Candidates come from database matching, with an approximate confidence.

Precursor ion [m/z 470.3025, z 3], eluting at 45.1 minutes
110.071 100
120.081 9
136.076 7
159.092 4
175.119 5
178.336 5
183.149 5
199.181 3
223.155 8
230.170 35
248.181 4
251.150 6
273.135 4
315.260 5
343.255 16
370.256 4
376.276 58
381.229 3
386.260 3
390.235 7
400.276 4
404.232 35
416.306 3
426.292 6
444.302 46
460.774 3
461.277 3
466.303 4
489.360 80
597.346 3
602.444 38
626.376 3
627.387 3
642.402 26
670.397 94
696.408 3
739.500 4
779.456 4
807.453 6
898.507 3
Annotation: 376.276: y1 +K(+229.16), 489.360: y2 +I, 602.444: y3 +L, 739.500: y4 +H, 370.256: y4^2+, 343.255: b1 +(+229.16)-L, 444.302: b2 +T, 670.397: b4 +PE, 807.453: b5 +H, 404.232: b5^2+, 460.774: b6^2+ +L, 426.292: b2-H2O, 315.260: a1, 416.306: a2, 642.402: a4, 223.155: internal-HL-CO, 251.150: internal-HL, 110.071: imm(H), 230.170: tag ion, 461.277: b6^2+ 13C
Top hit: (+229.16)-LTPEHLIK(+229.16) [0.99]
Modified residues: a TMT 6/10/11-plex tag on the N-terminus and a TMT 6/10/11-plex tag on K8
Formula: C60[13C]8H115N13[15N]2O16
Precursor error: +0.1 ppm
Matched intensity: 87%
Source protein: E1A-binding protein p400 (EP400, Q96L91)
Position in protein: 2812-2819
Taxon: Homo sapiens

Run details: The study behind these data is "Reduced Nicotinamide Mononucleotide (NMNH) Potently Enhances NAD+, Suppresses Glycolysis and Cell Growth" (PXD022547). The origin of the sample is Homo sapiens. The proteins had been digested by trypsin. MS/MS on Orbitrap Fusion Lumos, fragmentation by HCD.